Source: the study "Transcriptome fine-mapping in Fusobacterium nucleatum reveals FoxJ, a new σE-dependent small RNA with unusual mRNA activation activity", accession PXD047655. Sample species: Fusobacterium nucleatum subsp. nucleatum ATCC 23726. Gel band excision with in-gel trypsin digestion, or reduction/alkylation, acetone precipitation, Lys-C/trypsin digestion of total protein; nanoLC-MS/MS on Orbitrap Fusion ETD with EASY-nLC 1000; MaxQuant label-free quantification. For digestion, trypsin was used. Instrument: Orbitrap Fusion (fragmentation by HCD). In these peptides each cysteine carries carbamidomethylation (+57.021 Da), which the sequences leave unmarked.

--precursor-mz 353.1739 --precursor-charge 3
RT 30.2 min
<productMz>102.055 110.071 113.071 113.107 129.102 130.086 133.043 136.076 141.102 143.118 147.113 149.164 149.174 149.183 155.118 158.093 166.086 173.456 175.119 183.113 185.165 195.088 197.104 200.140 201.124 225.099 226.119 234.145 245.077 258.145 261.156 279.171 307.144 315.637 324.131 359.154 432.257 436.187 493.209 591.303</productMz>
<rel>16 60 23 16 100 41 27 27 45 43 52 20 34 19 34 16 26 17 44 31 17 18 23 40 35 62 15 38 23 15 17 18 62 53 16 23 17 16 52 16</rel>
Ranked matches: {"NLISHGECK": "99%"}
PTMs: only the fixed ones
Calculated monoisotopic mass: 1056.5022 Da
Error: -2.2 ppm
Explained intensity: 44%
Bonds covered: 6 of 8
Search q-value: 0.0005
Protein match: CBS domain protein (HMPREF0397_0486, D5RBA1)
Location: 70-78
Taxon: Fusobacterium nucleatum
Precursor neutral mass: 1056.500 Da
Order not fixed by the main ion series: N1-I3
Ion assignments: imm. E (102.055) | imm. H (110.071) | y1-18 (129.102) | y1-17 (130.086) | imm. C(cam) (133.043) | y1 (147.113) | a2 (200.140) | y2 (307.144) | y5^2 (315.637) | int. HGE (324.131) | y6^2 (359.154) | y3 (436.187) | y4 (493.209)